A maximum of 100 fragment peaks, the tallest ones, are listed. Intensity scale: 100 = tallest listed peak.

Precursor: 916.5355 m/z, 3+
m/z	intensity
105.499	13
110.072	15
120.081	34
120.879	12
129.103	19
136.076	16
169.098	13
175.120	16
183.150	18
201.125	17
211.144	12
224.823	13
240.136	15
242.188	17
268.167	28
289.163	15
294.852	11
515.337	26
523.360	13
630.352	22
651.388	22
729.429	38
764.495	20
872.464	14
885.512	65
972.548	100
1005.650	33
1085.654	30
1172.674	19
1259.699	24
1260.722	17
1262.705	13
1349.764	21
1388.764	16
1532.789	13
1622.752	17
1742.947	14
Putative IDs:
* LKIPAAAVQIPIGSESSLSGVVDLINR (0.99)
Modifications: none | Formula: C122H211N33O38 | Theoretical neutral mass: 2746.5593 Da | Bonds covered: 15 of 26
Fragment matches: 972.55 [y9] | 885.51 [y8] | 729.43 [y6] | 1005.65 [b10] | 1085.65 [b11-NH3] | 268.17 [internal-PIG] | 515.34 [y4] | 1259.70 [y12] | 630.35 [y5] | 764.50 [b8] | 1172.67 [y11] | 183.15 [internal-IP-CO] | 242.19 [b2] | 201.13 [internal-SL] | 175.12 [y1] | 1388.76 [y13] | 240.14 [internal-PAA] | 289.16 [y2] | 1742.95 [y17] | 169.10 [internal-PA] | 1532.79 [y15] | 523.36 [b5] | 211.14 [internal-IP]

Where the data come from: The sample was taken from Saccharomyces cerevisiae. The proteins had been digested by trypsin. These are HCD spectra.